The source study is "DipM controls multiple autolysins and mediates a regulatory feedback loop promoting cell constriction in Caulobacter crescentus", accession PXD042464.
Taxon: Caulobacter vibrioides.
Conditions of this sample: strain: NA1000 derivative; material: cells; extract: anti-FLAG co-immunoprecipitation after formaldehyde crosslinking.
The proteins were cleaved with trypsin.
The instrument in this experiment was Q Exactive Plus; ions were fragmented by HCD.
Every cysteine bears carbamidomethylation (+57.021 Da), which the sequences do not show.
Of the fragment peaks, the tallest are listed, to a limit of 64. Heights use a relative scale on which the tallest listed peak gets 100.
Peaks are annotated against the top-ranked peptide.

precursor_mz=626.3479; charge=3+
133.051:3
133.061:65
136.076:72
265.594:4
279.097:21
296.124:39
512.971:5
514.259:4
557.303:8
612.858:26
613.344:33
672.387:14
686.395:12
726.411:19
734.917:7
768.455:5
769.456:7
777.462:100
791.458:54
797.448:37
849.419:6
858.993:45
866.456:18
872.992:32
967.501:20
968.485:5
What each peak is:
133.061  y1
136.076  imm Y
279.097  y2-NH3
296.124  y2
514.259  b4
612.858  b11²⁺
686.395  b12²⁺
726.411  b6
734.917  b13²⁺
769.456  a7
791.458  b14²⁺
797.448  b7
849.419  y7-NH3
866.456  y7
872.992  b15²⁺
967.501  y8
Ranked matches:
  VREEVLALTGRFPIYN | very strong, 99%
Formula: C86H137N23O24
Monoisotopic mass: 1876.0207 Da
Organism: Caulobacter vibrioides
Order not shown by the fragments: V1-E4, V5-L6, G10-R11